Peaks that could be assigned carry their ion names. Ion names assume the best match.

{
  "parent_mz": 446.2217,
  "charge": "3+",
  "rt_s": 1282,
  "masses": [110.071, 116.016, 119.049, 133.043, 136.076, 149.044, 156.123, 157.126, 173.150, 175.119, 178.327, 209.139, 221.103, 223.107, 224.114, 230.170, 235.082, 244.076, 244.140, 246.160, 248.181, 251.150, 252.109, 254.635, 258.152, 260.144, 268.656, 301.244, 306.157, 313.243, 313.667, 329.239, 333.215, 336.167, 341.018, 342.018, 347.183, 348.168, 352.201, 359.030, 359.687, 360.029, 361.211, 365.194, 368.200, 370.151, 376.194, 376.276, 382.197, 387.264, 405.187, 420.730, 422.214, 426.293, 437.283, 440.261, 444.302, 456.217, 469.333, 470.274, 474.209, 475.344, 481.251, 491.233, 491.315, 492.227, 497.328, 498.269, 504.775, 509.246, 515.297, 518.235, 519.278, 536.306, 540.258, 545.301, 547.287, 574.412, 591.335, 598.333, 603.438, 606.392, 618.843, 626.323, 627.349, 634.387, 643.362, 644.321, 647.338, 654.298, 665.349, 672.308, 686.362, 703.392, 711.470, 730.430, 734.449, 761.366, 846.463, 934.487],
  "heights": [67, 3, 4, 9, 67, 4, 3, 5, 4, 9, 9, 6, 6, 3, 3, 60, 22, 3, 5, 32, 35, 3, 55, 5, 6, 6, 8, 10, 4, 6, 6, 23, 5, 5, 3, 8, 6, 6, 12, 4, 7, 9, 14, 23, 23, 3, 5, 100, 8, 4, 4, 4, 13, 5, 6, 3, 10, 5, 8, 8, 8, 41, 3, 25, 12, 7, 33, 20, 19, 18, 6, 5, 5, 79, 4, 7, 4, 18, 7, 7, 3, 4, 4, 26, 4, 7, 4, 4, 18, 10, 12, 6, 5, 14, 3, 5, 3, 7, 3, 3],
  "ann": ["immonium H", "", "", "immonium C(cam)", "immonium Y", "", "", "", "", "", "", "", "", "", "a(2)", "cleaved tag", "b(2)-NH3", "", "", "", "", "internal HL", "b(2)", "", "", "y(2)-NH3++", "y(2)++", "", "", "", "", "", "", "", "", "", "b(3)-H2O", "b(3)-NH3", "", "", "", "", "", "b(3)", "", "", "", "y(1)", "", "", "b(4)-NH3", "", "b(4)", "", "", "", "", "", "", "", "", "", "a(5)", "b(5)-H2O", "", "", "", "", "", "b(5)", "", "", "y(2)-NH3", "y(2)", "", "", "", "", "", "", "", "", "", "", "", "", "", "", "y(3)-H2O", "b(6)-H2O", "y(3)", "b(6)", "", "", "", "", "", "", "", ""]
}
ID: NHLGSYEC[Carbamidomethyl]K[TMT6plex]
Confidence: near certain, 99%
Chemical formula: C54[13C]4H90N15[15N]O18S
Monoisotopic mass: 1335.6444 Da
Share of listed intensity explained: 49%
Backbone bonds with an ion: 7 of 8
Observed mass: 1335.643 Da
Stretches of unproven order: N1-H2

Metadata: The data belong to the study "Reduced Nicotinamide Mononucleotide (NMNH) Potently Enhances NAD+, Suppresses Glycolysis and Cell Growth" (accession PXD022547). The sample derives from Homo sapiens. Conditions of this sample: material: cultured cells. Peptides were produced with trypsin as the protease. Acquired on Orbitrap Fusion Lumos with HCD.